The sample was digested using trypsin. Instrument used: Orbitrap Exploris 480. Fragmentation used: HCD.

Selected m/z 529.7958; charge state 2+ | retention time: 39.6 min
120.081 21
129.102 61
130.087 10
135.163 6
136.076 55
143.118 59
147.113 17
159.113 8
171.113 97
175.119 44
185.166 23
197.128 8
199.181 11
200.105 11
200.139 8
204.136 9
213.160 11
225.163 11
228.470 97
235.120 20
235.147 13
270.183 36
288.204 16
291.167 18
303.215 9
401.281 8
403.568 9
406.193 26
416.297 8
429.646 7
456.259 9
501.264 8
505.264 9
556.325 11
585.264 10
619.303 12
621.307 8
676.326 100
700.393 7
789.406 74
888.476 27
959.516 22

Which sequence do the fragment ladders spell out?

The precursor m/z of 529.7958 at charge 2+ translates to a neutral mass of 1057.577 Da.

y ladder, read from the C-terminal end, beginning with water plus a proton (19.018):
y1 147.113: +128.095 = K
y2 204.136: +57.023 = G
y3 291.167: +87.031 = S
y4 406.193: +115.026 = D
y5 505.264: +99.071 = V
y6 619.303: +114.039 = N
y7 676.326: +57.023 = G
y8 789.406: +113.080 = L/I
y9 888.476: +99.070 = V
y10 959.516: +71.040 = A
Beyond the last y ion, up to the whole peptide (MH+): 99.07 = V

b ions, from the N-terminus, starting at a proton (1.007):
b2 171.113: +170.106 = maybe A + V, or G + L/I; order not shown
b3 270.183: +99.070 = V

The matched sequence, VAVLGNVDSGK, has a theoretical mass of 1057.577 Da. Telling L from I takes more than these masses.

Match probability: 0.99
Peak assignments:
y7	676.326
b2	171.113
y8	789.406
y1-H2O	129.102
a2	143.118
b3	270.183
y9	888.476
y4	406.193
VL-CO internal	185.166
y10	959.516
y3	291.167
y1	147.113
y6	619.303
VL internal	213.160
y1-NH3	130.087
y5	505.264
y2	204.136